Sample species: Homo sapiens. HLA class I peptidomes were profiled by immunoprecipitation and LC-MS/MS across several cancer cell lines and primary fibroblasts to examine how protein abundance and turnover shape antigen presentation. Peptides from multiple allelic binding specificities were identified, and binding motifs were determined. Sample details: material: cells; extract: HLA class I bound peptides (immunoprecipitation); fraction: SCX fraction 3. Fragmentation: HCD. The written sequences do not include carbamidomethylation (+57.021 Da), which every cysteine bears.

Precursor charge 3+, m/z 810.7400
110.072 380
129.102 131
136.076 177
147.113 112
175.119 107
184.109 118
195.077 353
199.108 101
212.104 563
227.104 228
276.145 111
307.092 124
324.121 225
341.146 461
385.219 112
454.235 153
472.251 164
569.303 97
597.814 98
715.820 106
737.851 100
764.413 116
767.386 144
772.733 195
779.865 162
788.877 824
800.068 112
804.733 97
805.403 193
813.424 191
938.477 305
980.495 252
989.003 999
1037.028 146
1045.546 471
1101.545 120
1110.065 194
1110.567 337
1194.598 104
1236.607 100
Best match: NPEITTNRFYGPQVNNISHTK
Assignment confidence: almost certain, 99%
Modified residues: none; Error: -4.4 ppm; Intensity explained: 76%; Bonds covered: 11 of 20; From protein: Actin nucleation-promoting factor WASL (WASL, O00401); Location: 166-186; Species: Homo sapiens; Observed mass: 2429.198 Da; Stretches of unproven order: T6-Y10, P12-V14, N15-I17, H19-T20
Ion assignments: 147.113 (y1); 385.219 (y3); 472.251 (y4); 813.424 (y7); 569.303 (y10^2); 597.814 (y11^2); 938.477 (y16^2); 989.003 (y17^2); 1045.546 (y18^2); 1110.065 (y19^2); 772.733 (y20^3); 212.104 (b2); 341.146 (b3); 454.235 (b4); 1236.607 (b10); 129.102 (y1-H2O); 980.495 (y17-NH3^2); 1037.028 (y18-NH3^2); 1101.545 (y19-NH3^2); 195.077 (b2-NH3); 324.121 (b3-NH3); 184.109 (a2); 804.733 (precursor-H2O^3); 199.108 (PE-CO internal); 227.104 (PE internal); 110.072 (imm(H)); 136.076 (imm(Y)); 1110.567 (y19^2+i)